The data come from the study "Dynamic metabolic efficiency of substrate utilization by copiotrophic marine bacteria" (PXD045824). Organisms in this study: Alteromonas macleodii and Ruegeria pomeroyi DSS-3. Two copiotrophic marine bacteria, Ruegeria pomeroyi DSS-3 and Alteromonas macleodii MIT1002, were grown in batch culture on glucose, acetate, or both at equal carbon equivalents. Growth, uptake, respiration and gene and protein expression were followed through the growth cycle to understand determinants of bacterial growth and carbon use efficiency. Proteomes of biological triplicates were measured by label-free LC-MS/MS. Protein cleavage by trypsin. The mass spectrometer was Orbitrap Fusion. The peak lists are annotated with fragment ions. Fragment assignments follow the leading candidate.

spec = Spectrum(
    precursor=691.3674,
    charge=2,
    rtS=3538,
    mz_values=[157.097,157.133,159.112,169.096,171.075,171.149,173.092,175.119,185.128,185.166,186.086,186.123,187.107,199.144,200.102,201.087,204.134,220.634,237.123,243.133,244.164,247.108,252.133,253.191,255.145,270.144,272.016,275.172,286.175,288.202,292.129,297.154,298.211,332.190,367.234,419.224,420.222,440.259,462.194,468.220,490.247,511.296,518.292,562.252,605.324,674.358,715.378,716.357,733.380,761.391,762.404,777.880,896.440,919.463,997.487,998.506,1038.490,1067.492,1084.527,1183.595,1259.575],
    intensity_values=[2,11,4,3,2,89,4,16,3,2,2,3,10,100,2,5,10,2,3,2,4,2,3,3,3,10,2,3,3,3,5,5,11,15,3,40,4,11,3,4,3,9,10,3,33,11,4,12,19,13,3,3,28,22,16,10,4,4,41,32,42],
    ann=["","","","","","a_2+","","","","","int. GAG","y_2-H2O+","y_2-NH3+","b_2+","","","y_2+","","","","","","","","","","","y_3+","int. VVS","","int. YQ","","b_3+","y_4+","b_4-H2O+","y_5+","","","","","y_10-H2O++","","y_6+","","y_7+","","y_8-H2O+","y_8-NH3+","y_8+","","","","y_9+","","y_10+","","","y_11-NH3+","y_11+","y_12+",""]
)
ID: VVVSTYQSVSGAGK, probability 0.99
Calculated monoisotopic mass: 1380.7249 Da
Precursor error: -3.4 ppm
Share of listed intensity explained: 68%
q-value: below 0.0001
Source protein: Aspartate-semialdehyde dehydrogenase (asd, Q5LM52)
Residues: 151-164
Protein's organism: Ruegeria pomeroyi